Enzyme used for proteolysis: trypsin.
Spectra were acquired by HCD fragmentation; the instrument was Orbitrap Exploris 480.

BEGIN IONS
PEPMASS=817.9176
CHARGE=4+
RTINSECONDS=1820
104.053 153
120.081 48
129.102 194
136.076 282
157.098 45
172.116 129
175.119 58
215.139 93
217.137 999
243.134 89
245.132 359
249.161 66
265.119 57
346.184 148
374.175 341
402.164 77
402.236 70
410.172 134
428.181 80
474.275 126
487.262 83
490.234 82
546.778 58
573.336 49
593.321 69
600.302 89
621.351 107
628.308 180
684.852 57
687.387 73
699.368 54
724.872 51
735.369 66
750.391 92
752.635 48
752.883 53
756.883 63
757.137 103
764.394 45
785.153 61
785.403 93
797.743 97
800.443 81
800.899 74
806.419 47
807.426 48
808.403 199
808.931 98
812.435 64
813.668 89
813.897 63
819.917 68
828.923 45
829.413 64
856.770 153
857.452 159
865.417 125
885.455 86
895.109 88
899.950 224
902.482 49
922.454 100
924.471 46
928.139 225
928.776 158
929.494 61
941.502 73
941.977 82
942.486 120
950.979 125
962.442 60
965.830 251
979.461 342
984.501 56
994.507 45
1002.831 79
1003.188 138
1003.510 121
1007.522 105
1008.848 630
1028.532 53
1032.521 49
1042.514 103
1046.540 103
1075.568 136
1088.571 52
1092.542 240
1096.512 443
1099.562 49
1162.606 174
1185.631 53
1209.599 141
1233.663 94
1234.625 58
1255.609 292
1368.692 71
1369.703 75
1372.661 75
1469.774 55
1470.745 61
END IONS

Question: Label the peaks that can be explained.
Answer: 104.053 -> M immonium, 120.081 -> F immonium, 136.076 -> Y immonium, 175.119 -> y1, 215.139 -> int(TI), 217.137 -> a2, 243.134 -> int(IE), 245.132 -> b2, 346.184 -> y3, 374.175 -> b3, 474.275 -> y4, 487.262 -> b4, 490.234 -> y8^2+, 546.778 -> y9^2+, 593.321 -> b10^2+, 600.302 -> y15^3+, 621.351 -> y5, 628.308 -> y10^2+, 684.852 -> y11^2+, 735.369 -> y12^2+, 750.391 -> y6, 756.883 -> y26^4+, 757.137 -> y26^4+ iso1, 785.153 -> y27^4+, 785.403 -> y27^4+ iso1, 800.899 -> y13^2+, 813.668 -> prec-17^4+, 856.770 -> y22^3+, 865.417 -> y7, 895.109 -> y23^3+, 899.950 -> y15^2+, 928.139 -> y24^3+, 941.977 -> b17-18^2+, 942.486 -> b17-18^2+ iso1, 950.979 -> b17^2+, 962.442 -> y8-17, 965.830 -> y25^3+, 979.461 -> y8, 1007.522 -> b18^2+, 1008.848 -> y26^3+, 1042.514 -> y18^2+, 1046.540 -> y27^3+, 1092.542 -> y9, 1185.631 -> b10, 1255.609 -> y10, 1368.692 -> y11, 1369.703 -> b12

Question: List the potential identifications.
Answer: MIEIVDARKEPSTPTMTIYLNDEFKGNR (firm, 99%)
Probable co-eluting peptide: YTYISSNPEYMLR (2+), giving 265.119 -> b2, 428.181 -> b3, 808.403 -> y6, 1096.512 -> y9, 1209.599 -> y10, 1372.661 -> y11